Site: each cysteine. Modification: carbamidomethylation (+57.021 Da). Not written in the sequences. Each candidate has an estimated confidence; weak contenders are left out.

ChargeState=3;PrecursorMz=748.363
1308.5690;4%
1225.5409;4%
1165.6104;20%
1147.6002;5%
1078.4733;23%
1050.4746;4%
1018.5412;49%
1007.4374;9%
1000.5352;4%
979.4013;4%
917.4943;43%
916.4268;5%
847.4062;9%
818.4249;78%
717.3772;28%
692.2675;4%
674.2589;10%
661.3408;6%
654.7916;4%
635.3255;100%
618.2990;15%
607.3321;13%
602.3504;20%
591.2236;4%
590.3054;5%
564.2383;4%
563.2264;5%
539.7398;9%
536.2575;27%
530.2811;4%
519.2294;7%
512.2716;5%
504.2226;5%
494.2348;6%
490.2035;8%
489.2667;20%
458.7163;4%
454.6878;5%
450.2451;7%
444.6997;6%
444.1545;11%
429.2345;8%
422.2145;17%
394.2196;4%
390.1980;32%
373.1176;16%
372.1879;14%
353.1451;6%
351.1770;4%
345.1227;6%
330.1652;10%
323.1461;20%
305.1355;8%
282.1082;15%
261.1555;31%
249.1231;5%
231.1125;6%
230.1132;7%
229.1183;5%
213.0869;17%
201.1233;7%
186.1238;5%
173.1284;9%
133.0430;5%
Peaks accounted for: 133.04 C(cam) immonium; 173.13 internal TV-28; 186.12 y2-18; 201.12 internal TV; 213.09 internal PD; 229.12 internal DL; 231.11 internal FT-18; 249.12 internal FT; 261.16 y3; 305.14 b3-18; 323.15 b3; 330.17 internal TDL; 351.18 internal NHV; 372.19 y4-18; 373.12 internal PDC; 390.20 y4; 394.22 a4; 422.21 b4; 429.23 internal VTDL; 444.15 internal PDCA; 450.25 y9-18^2; 489.27 y5; 504.22 b9^2; 519.23 b5-17; 536.26 b5; 539.74 b10^2; 591.22 internal PDCAF; 602.35 y6; 607.33 a6; 618.30 b6-17; 635.33 b6; 654.79 b12-18^2; 692.27 internal PDCAFT; 717.38 y7; 818.42 y8; 847.41 b8; 917.49 y9; 1000.54 y10-18; 1007.44 b9; 1018.54 y10; 1050.47 a10; 1078.47 b10; 1147.60 y11-18; 1165.61 y11; 1225.54 b11; 1308.57 b12-18
Putative peptide: ANHVNVPDCAFTVTDLVEGGK [99%]
Elemental formula: C96H151N27O33S
Calculated mass: 2242.0688 Da
Intensity explained: 87%
Source protein: Titin (Ttn, A2ASS6)
Position in protein: 22112-22132
Observed mass: 2242.067 Da
Residues whose order the peaks leave open: A1-H3, P7-D8, G19-K21

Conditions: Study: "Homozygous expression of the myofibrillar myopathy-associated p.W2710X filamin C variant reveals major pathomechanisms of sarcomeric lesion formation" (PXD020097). The sample was taken from Mus musculus. The proteins were cleaved with trypsin. Instrument = Q Exactive.